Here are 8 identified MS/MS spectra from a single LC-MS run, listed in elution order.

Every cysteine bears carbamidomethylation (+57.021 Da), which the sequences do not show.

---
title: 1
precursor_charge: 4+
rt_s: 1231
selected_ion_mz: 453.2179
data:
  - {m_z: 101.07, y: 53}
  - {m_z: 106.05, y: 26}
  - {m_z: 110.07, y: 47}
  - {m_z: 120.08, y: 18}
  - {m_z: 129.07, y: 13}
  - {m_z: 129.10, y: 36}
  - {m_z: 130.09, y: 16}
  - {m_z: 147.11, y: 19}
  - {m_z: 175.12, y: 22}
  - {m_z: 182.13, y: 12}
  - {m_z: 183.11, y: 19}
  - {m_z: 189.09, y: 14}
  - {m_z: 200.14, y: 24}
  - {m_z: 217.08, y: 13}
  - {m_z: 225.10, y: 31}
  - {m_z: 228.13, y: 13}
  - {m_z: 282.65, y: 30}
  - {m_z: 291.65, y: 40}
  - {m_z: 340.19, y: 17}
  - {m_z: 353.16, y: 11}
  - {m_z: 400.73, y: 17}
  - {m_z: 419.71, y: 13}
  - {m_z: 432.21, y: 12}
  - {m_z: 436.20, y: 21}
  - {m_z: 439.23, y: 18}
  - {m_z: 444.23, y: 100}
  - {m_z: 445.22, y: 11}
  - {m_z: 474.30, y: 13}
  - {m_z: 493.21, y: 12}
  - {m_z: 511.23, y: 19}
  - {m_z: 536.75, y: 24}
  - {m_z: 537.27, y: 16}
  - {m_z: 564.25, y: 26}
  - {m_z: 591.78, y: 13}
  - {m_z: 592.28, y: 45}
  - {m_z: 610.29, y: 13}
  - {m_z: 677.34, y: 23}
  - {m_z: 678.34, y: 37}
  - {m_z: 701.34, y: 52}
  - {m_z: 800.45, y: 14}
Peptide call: GASHGTVQFSHPEEAQK, probability 0.99
Mass error: -0.9 ppm | Bonds covered: 8 of 16
Peaks accounted for:
m/z 147.11: y1
m/z 701.34: y6
m/z 419.71: y7 2+
m/z 536.75: y9 2+
m/z 129.07: b2
m/z 353.16: b4
m/z 511.23: b6
m/z 610.29: b7
m/z 129.10: y1-H2O
m/z 130.09: y1-NH3
m/z 591.78: y10-H2O 2+
m/z 493.21: b6-H2O
m/z 101.07: a2
m/z 110.07: Imm-H
m/z 120.08: Imm-F

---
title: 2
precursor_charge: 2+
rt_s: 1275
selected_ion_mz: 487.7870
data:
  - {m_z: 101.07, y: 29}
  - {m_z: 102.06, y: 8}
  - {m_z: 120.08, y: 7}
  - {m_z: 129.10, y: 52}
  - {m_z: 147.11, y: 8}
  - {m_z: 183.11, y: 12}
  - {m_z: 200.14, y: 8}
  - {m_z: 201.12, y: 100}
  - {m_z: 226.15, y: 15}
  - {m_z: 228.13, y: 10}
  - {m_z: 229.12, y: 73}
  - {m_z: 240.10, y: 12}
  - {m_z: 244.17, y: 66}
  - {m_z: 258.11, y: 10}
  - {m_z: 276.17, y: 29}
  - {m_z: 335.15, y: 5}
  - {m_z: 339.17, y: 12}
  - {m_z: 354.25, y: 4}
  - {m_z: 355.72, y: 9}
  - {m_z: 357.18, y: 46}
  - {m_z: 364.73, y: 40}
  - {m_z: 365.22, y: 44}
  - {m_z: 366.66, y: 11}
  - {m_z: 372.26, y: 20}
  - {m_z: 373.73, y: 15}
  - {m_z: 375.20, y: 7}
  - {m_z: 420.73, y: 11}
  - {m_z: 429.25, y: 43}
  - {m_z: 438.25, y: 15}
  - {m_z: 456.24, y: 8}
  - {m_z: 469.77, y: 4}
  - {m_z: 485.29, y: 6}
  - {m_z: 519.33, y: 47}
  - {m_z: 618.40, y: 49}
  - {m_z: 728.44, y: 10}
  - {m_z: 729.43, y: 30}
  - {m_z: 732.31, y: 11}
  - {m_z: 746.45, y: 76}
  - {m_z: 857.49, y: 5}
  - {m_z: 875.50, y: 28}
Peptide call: VEQVFKPK, probability 0.99
Mass error: -0.2 ppm | Bonds covered: 7 of 7
Peaks accounted for:
m/z 147.11: y1
m/z 244.17: y2
m/z 372.26: y3
m/z 519.33: y4
m/z 618.40: y5
m/z 746.45: y6
m/z 373.73: y6 2+
m/z 875.50: y7
m/z 438.25: y7 2+
m/z 229.12: b2
m/z 357.18: b3
m/z 456.24: b4
m/z 129.10: y1-H2O
m/z 226.15: y2-H2O
m/z 354.25: y3-H2O
m/z 729.43: y6-NH3
m/z 365.22: y6-NH3 2+
m/z 857.49: y7-H2O
m/z 429.25: y7-H2O 2+
m/z 339.17: b3-H2O
m/z 201.12: a2
m/z 200.14: internal QV-CO
m/z 228.13: internal QV
m/z 240.10: internal EQ-H2O
m/z 258.11: internal EQ
m/z 276.17: internal FK
m/z 375.20: internal QVF
m/z 101.07: Imm-Q
m/z 102.06: Imm-E
m/z 120.08: Imm-F

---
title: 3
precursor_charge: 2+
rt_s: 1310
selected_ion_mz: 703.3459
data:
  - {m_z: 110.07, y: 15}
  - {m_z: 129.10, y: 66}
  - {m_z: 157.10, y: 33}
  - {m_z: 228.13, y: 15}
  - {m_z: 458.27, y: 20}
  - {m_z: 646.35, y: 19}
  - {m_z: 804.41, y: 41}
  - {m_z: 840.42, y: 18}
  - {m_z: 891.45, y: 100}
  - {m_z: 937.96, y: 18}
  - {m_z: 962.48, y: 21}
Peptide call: STGPTASSTASPSVR, probability 0.90
Mass error: -5.1 ppm | Bonds covered: 4 of 14
Peaks accounted for:
m/z 458.27: y4
m/z 804.41: y8
m/z 891.45: y9
m/z 962.48: y10

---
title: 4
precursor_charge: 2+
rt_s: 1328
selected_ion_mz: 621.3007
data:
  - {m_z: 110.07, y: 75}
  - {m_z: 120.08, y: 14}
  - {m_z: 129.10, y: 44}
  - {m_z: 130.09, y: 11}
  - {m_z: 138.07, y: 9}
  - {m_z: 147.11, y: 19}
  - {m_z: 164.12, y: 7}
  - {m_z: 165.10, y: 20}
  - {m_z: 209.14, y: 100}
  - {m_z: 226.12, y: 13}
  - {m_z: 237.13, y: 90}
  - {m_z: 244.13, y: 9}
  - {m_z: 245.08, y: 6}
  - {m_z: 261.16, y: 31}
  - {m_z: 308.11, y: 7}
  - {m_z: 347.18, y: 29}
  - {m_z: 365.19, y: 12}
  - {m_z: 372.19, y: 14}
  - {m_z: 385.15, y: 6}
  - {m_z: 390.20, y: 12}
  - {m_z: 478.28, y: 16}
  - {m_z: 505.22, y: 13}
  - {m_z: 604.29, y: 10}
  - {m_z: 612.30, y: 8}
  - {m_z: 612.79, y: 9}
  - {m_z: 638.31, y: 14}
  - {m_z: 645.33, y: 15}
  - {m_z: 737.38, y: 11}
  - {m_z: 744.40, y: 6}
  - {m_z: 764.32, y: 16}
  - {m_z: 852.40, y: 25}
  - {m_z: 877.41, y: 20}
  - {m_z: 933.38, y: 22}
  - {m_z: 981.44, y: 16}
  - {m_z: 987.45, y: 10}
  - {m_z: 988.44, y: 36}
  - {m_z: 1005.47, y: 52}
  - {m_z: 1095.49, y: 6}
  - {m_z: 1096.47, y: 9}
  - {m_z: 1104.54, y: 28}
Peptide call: HVQLCVDENK, probability 0.99
Mass error: -0.1 ppm | Bonds covered: 9 of 9
Peaks accounted for:
m/z 147.11: y1
m/z 261.16: y2
m/z 390.20: y3
m/z 505.22: y4
m/z 604.29: y5
m/z 764.32: y6
m/z 877.41: y7
m/z 1005.47: y8
m/z 1104.54: y9
m/z 237.13: b2
m/z 365.19: b3
m/z 478.28: b4
m/z 638.31: b5
m/z 737.38: b6
m/z 852.40: b7
m/z 981.44: b8
m/z 1095.49: b9
m/z 129.10: y1-H2O
m/z 130.09: y1-NH3
m/z 244.13: y2-NH3
m/z 372.19: y3-H2O
m/z 987.45: y8-H2O
m/z 988.44: y8-NH3
m/z 347.18: b3-H2O
m/z 209.14: a2
m/z 612.30: precursor-H2O 2+
m/z 612.79: precursor-NH3 2+
m/z 245.08: internal DE
m/z 110.07: Imm-H

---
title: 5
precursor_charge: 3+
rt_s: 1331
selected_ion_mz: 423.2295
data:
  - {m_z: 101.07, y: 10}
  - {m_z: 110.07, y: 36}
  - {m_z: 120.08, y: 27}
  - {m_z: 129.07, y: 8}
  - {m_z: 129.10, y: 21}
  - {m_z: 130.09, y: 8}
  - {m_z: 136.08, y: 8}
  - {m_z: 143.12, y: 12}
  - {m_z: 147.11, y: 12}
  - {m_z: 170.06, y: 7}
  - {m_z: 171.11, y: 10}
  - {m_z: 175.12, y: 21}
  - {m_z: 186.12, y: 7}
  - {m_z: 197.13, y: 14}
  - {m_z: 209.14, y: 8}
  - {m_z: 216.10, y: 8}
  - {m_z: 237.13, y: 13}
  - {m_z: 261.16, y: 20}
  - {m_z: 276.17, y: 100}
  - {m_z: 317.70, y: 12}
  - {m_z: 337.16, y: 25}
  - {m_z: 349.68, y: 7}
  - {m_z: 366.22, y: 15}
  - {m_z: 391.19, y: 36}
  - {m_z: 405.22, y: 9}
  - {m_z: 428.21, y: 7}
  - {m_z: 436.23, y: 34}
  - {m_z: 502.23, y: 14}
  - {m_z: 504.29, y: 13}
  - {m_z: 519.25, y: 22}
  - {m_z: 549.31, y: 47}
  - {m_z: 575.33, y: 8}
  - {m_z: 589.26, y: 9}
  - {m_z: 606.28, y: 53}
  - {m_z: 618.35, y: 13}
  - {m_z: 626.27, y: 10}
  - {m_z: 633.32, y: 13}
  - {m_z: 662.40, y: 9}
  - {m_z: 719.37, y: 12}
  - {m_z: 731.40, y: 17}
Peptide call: AQHVLLSQDTR, probability 0.99
Mass error: -1.1 ppm | Bonds covered: 8 of 10
Peaks accounted for:
m/z 175.12: y1
m/z 276.17: y2
m/z 391.19: y3
m/z 519.25: y4
m/z 606.28: y5
m/z 719.37: y6
m/z 337.16: b3
m/z 436.23: b4
m/z 549.31: b5
m/z 662.40: b6
m/z 502.23: y4-NH3
m/z 589.26: y5-NH3
m/z 209.14: internal HV-CO
m/z 216.10: internal SQ
m/z 237.13: internal HV
m/z 101.07: Imm-Q
m/z 110.07: Imm-H

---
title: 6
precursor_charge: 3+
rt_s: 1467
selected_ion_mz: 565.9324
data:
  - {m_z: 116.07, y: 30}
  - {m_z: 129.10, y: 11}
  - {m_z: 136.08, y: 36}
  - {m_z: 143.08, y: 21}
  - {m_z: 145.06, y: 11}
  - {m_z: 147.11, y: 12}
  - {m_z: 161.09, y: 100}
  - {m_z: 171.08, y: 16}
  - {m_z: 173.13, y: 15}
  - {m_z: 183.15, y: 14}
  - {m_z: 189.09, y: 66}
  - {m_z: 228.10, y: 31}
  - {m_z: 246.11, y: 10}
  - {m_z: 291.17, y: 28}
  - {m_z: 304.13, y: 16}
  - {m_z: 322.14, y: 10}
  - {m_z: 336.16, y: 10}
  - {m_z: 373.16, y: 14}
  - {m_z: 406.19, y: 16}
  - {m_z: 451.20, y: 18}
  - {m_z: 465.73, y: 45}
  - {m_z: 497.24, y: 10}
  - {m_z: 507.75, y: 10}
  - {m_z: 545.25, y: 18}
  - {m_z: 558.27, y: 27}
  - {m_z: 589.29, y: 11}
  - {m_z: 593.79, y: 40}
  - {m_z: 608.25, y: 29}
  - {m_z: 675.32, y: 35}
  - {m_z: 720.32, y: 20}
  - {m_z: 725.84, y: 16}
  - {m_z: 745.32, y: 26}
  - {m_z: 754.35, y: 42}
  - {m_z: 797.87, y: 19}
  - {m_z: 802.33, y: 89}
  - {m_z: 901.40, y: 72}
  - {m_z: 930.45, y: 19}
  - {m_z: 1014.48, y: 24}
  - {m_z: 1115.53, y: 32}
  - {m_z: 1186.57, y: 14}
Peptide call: TSGTYATIVGHSDDGSK, probability 0.99
Mass error: +0.4 ppm | Bonds covered: 14 of 16
Peaks accounted for:
m/z 147.11: y1
m/z 291.17: y3
m/z 406.19: y4
m/z 608.25: y6
m/z 373.16: y7 2+
m/z 802.33: y8
m/z 901.40: y9
m/z 451.20: y9 2+
m/z 1014.48: y10
m/z 507.75: y10 2+
m/z 1115.53: y11
m/z 558.27: y11 2+
m/z 1186.57: y12
m/z 593.79: y12 2+
m/z 675.32: y13 2+
m/z 725.84: y14 2+
m/z 754.35: y15 2+
m/z 797.87: y16 2+
m/z 189.09: b2
m/z 246.11: b3
m/z 129.10: y1-H2O
m/z 171.08: b2-H2O
m/z 228.10: b3-H2O
m/z 161.09: a2
m/z 145.06: internal SG
m/z 304.13: internal GTY-H2O
m/z 322.14: internal GTY
m/z 336.16: internal TYA
m/z 136.08: Imm-Y

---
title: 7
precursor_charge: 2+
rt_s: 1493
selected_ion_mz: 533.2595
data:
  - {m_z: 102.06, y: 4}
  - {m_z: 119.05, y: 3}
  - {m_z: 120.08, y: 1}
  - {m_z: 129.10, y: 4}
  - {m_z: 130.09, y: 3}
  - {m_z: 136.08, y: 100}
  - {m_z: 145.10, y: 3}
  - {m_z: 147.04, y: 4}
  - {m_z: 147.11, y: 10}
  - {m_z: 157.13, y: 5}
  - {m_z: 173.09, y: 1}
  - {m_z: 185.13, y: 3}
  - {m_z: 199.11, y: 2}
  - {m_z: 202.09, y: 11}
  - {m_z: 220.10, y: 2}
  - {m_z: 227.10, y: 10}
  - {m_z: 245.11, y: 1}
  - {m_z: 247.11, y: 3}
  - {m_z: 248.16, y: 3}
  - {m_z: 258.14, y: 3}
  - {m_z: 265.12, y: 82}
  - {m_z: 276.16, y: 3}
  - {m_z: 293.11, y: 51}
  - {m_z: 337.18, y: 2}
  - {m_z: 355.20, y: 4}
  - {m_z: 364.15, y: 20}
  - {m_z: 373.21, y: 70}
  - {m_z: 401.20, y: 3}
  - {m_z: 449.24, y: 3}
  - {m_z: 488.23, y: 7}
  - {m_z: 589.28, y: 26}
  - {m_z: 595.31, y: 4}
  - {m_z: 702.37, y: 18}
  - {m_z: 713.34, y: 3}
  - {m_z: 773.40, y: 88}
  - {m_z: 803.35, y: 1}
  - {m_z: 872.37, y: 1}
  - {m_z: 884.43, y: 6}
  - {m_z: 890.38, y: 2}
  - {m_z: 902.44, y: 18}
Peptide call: YEAITDPEK, probability 0.99
Mass error: +1.7 ppm | Bonds covered: 8 of 8
Peaks accounted for:
m/z 147.11: y1
m/z 276.16: y2
m/z 373.21: y3
m/z 488.23: y4
m/z 589.28: y5
m/z 702.37: y6
m/z 773.40: y7
m/z 902.44: y8
m/z 293.11: b2
m/z 364.15: b3
m/z 129.10: y1-H2O
m/z 130.09: y1-NH3
m/z 258.14: y2-H2O
m/z 355.20: y3-H2O
m/z 884.43: y8-H2O
m/z 265.12: a2
m/z 157.13: internal AI-CO
m/z 185.13: internal AI
m/z 199.11: internal PE-CO
m/z 227.10: internal PE
m/z 401.20: internal AITD
m/z 102.06: Imm-E
m/z 136.08: Imm-Y

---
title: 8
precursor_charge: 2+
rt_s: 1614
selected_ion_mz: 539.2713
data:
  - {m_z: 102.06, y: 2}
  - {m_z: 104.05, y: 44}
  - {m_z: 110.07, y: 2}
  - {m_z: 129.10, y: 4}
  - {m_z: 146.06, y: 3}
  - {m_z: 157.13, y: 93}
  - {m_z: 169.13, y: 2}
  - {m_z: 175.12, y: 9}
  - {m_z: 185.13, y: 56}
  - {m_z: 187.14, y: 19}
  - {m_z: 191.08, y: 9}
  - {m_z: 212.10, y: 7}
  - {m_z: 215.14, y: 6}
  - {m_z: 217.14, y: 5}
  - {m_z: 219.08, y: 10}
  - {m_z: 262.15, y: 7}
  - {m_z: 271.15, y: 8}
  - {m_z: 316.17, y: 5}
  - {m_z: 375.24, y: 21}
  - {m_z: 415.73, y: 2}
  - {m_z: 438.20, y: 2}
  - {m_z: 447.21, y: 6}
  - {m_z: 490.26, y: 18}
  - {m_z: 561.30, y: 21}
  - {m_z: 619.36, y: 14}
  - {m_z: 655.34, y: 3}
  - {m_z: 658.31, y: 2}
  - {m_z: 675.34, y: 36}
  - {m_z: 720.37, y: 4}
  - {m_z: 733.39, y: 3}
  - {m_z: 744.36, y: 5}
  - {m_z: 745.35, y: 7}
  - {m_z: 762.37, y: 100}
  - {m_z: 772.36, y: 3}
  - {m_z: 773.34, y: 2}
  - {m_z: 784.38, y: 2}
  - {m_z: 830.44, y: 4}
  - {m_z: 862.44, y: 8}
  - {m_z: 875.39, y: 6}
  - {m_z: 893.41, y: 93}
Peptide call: ALMSNADLSR, probability 0.99
Mass error: -0.4 ppm | Bonds covered: 8 of 9
Peaks accounted for:
m/z 175.12: y1
m/z 262.15: y2
m/z 375.24: y3
m/z 490.26: y4
m/z 561.30: y5
m/z 675.34: y6
m/z 762.37: y7
m/z 893.41: y8
m/z 447.21: y8 2+
m/z 185.13: b2
m/z 316.17: b3
m/z 744.36: y7-H2O
m/z 745.35: y7-NH3
m/z 438.20: y8-H2O 2+
m/z 157.13: a2
m/z 191.08: internal MS-CO
m/z 219.08: internal MS
m/z 104.05: Imm-M
Apparently also in the isolation window: KQPTEAEPNPSLFR (3+, m/z 538.61): y5 619.36, b6 655.34, y6 733.39, b7 784.38

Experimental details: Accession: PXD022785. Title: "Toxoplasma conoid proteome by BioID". The sample analysed here came from Toxoplasma gondii RH. The study sought to identify conoid-associated proteins in Toxoplasma gondii tachyzoites by proximity biotinylation (BioID). Three apical bait proteins (SAS6L, RNG2, MORN3) were fused to the biotin ligase BirA*, and streptavidin-enriched proteins were compared with those from the untagged parental line by label-free spectral counting. Sample conditions: strain: RH Δku80 TATi; material: tachyzoites; treatment: biotin; dose: 150 µM; time: 24 h; medium: ED1 medium in human foreskin fibroblasts; extract: streptavidin pulldown. enzyme=trypsin. Run on Q Exactive.